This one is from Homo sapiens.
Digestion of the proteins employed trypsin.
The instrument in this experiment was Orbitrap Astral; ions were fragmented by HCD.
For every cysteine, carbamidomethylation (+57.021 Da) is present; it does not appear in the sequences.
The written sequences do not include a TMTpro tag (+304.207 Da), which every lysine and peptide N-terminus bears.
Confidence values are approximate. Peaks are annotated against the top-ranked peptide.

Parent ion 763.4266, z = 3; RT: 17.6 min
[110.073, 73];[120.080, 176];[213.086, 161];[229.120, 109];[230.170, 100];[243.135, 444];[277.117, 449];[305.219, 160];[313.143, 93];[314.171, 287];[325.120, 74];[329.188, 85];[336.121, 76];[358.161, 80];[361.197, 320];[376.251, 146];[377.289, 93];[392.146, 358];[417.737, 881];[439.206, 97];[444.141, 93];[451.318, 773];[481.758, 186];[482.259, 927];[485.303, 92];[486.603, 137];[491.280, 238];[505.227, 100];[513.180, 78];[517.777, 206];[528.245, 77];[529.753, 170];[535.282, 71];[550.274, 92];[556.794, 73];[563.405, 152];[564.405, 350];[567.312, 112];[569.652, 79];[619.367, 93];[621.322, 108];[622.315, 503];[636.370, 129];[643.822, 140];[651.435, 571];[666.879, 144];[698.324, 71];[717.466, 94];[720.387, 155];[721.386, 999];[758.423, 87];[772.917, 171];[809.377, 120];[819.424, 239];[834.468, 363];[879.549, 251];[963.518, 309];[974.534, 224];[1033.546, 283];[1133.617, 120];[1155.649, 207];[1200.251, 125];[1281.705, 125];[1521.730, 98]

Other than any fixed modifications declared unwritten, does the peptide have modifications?
No reportable modification.

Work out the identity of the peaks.
451.32 (y1 +K); 564.41 (y2 +L); 651.44 (y3 +S); 879.55 (y5 +DL); 1155.65 (y7 +FE); 376.25 (b1 +A); 491.28 (b2 +D); 622.32 (b3 +M); 721.39 (b4 +V); 834.47 (b5 +I); 963.52 (b6 +E); 1133.62 (b8 +AV); 314.17 (IEA internal); 358.16 (EDL internal); 392.15 (FED internal); 505.23 (FEDL internal); 120.08 (F immonium)

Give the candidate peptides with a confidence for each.
ADMVIEAVFEDLSLK
Certainty: very high, 99%

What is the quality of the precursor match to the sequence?
By calculation the m/z is 763.4283, which means an error of -2.2 ppm.

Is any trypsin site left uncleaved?
No, none.